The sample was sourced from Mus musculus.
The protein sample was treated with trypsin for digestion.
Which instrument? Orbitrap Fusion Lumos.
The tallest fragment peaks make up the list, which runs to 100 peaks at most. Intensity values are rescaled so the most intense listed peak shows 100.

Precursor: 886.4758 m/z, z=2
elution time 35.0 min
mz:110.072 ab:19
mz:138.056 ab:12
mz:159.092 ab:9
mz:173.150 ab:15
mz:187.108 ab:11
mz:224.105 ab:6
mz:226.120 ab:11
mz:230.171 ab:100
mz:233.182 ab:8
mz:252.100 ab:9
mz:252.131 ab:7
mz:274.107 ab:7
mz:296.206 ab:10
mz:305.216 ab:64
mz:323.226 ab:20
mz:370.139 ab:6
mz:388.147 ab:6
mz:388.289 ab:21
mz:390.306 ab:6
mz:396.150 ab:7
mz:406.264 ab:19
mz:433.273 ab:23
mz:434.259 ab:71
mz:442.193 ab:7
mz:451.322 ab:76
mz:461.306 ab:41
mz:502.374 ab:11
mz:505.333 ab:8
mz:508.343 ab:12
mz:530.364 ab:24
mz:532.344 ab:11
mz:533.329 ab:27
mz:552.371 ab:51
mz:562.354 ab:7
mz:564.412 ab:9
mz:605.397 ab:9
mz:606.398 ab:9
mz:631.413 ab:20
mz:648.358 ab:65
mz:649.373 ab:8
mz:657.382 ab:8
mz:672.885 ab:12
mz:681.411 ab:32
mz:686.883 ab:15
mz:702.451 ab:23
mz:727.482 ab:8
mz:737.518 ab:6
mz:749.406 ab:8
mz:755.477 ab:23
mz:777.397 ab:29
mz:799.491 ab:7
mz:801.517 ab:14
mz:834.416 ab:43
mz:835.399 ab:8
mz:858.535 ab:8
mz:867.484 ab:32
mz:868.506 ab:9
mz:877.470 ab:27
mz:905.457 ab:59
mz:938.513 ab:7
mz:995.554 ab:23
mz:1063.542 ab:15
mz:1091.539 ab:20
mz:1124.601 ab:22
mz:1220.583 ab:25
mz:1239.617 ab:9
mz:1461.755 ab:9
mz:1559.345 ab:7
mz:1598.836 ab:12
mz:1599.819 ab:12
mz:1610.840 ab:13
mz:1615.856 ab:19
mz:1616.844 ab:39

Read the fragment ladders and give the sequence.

The uncharged mass of the precursor at m/z 886.4758 (2+) is 1770.937 Da.

y ladder, starting at 19.018 for water plus a proton, read from the C-terminus:
y1 451.322: +432.304 = K(+304.21)
y2 552.371: +101.049 = T
y3 681.411: +129.040 = E
y4 867.484: +186.073 = W
y ion 995.554: +128.070 = possibly Q, or A + G
y ion 1124.601: +129.047 = E
y ion 1239.617: +115.016 = D
MH+ exceeds the last y ion by 532.33, corresponding to possibly D + L/I, or E + V, after taking off the terminal +304.21

The b ladder begins at 1.007 (a proton) and is read from the N-terminus:
b1 434.259: +433.252 = E with the terminal +304.21
b2 533.329: +99.070 = V
b3 648.358: +115.029 = D
b4 777.397: +129.039 = E
b5 834.416: +57.019 = G
b6 905.457: +71.041 = A
b7 1091.539: +186.082 = W
b8 1220.583: +129.044 = E
From the end of the b ladder to the whole peptide (MH+, less water): 533.35 = possibly K(+304.21) + T

So the match is (tmtpro)-EVDEGAWETK(tmtpro), and its mass works out to 1770.929 Da.

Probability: 99%
Interpreted peaks: 451.32 y1, 552.37 y2, 681.41 y3, 867.48 y4, 995.55 y6, 1124.60 y7, 1239.62 y8, 434.26 b1, 533.33 b2, 648.36 b3, 777.40 b4, 834.42 b5, 905.46 b6, 1091.54 b7, 1220.58 b8, 406.26 a1, 505.33 a2, 749.41 a4, 1063.54 a7, 877.47 prec-H2O^2+, 159.09 immonium W, 305.22 intact tag